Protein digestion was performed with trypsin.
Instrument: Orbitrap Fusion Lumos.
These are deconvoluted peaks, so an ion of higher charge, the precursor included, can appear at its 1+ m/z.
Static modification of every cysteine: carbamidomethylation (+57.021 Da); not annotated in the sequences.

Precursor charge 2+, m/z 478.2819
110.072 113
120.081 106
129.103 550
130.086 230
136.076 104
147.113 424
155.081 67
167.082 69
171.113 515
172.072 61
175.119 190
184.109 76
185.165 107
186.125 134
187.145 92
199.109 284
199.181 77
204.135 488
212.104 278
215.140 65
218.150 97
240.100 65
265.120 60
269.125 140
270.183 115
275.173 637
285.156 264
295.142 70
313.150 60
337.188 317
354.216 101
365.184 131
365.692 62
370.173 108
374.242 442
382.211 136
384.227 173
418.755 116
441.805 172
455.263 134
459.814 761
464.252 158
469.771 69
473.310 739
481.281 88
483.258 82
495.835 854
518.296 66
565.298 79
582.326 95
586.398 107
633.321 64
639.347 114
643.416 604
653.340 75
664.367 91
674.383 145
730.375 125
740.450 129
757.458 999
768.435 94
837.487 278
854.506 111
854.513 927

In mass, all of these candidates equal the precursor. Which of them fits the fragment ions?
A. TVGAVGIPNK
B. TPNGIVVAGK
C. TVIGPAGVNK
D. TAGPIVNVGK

B

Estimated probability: 0.99
Assignments:
- y1-H2O, 129.103
- y1-NH3, 130.086
- y1, 147.113
- a2, 171.113
- int(NG), 172.072
- int(PN-CO), 184.109
- y2-H2O, 186.125
- b2, 199.109
- y2, 204.135
- int(PN), 212.104
- int(PNG), 269.125
- int(GIV), 270.183
- y3, 275.173
- a3, 285.156
- b3-H2O, 295.142
- b3, 313.150
- b4, 370.173
- y4, 374.242
- int(PNGI), 382.211
- int(NGIV), 384.227
- a5, 455.263
- precursor-NH3++, 469.771
- y5, 473.310
- int(PNGIV), 481.281
- b5, 483.258
- b6-NH3, 565.298
- b6, 582.326
- y6, 586.398
- y7, 643.416
- b7-NH3, 664.367
- y8, 757.458
- y9-NH3, 837.487
- y9, 854.506